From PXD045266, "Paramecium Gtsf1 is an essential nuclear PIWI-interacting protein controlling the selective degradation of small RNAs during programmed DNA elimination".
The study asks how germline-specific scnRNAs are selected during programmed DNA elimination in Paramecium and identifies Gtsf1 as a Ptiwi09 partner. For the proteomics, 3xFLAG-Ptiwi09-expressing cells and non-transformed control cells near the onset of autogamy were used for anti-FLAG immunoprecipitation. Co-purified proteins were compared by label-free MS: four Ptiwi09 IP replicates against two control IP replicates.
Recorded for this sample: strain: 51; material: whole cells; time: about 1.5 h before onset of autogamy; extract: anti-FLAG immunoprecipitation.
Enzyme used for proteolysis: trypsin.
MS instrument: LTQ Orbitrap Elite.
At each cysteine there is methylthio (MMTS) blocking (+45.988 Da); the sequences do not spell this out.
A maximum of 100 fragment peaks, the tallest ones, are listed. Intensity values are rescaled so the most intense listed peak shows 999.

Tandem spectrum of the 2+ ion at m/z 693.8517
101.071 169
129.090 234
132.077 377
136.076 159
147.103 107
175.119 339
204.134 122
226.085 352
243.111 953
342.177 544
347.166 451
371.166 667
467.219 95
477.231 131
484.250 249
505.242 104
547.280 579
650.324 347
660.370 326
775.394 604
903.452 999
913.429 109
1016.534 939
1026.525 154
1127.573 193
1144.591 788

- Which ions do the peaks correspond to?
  [(175.119, "y1"), (347.166, "y3"), (547.280, "y5"), (660.370, "y6"), (775.394, "y7"), (903.452, "y8"), (1016.534, "y9"), (1144.591, "y10"), (243.111, "b2"), (371.166, "b3"), (484.250, "b4"), (1127.573, "y10-17"), (226.085, "b2-17"), (467.219, "b4-17"), (101.071, "imm(Q)")]

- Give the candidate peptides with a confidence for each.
  NQQLQDITVGDR
Confidence in the match: 99%